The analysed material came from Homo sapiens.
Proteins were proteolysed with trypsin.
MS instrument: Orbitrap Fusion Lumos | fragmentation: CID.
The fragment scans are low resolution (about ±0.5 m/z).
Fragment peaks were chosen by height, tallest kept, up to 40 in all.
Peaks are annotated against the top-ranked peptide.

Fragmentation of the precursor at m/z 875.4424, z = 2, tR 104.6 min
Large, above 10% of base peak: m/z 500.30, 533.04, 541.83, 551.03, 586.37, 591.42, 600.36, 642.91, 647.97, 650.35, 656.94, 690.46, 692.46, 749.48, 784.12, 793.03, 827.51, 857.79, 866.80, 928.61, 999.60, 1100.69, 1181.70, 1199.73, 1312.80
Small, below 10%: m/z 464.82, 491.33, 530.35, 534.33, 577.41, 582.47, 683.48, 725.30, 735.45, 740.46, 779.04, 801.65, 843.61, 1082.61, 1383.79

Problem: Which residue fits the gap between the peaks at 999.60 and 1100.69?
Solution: Measured gap 101.09 versus residue mass 101.05: a match to threonine (T).

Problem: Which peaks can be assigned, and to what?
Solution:
m/z 650.35: y6+
m/z 530.35: b3+ +(+229.16)-NSV
m/z 690.46: b4+ +C(+57.02)
m/z 827.51: b5+ +H
m/z 928.61: b6+ +T
m/z 999.60: b7+ +A
m/z 500.30: b7++
m/z 1100.69: b8+ +T
m/z 551.03: b8++
m/z 1199.73: b9+ +V
m/z 600.36: b9++
m/z 1312.80: b10+ +I
m/z 656.94: b10++
m/z 1383.79: b11+ +A
m/z 692.46: b11++
m/z 749.48: b12++ +N
m/z 793.03: b13++ +S
m/z 534.33: y5-NH3+
m/z 491.33: b7-H2O++
m/z 1082.61: b8-H2O+
m/z 1181.70: b9-H2O+
m/z 866.80: precursor-H2O++

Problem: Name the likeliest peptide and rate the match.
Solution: (+229.16)-NSVC(+57.02)HTATVIANSF - 99%